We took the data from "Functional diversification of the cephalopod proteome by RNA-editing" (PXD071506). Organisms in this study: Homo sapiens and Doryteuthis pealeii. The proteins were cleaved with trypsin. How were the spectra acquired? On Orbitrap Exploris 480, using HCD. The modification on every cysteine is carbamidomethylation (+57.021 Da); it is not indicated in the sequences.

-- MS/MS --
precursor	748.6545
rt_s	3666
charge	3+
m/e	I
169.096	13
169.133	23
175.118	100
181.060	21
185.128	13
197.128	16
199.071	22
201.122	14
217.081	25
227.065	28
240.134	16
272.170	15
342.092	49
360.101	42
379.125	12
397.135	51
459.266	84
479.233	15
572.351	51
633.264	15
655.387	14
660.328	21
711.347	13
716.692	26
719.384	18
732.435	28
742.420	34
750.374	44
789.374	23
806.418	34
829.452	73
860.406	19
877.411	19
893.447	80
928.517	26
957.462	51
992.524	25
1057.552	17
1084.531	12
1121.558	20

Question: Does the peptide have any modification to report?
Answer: Yes, it bears oxidation on M8 and oxidation on M14.

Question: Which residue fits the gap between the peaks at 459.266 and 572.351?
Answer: The residue mass of leucine or isoleucine (L/I) is 113.084, which matches the gap of 113.085.

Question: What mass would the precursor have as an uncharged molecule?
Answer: Evaluating 3 × (m/z − 1.00728) gives 2242.942 Da.

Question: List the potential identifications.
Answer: EDDMENNM(+15.99)KEVSSM(+15.99)IGNLR - secure, 98%

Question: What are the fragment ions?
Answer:
175.118 → y1
217.081 → a2
227.065 → b2-H2O
342.092 → b3-H2O
360.101 → b3
459.266 → y4
572.351 → y5
655.387 → y6-CH4SO
719.384 → y6
742.420 → y7-CH4SO
806.418 → y7
829.452 → y8-CH4SO
877.411 → y15++
893.447 → y8
928.517 → y9-CH4SO
992.524 → y9
1121.558 → y10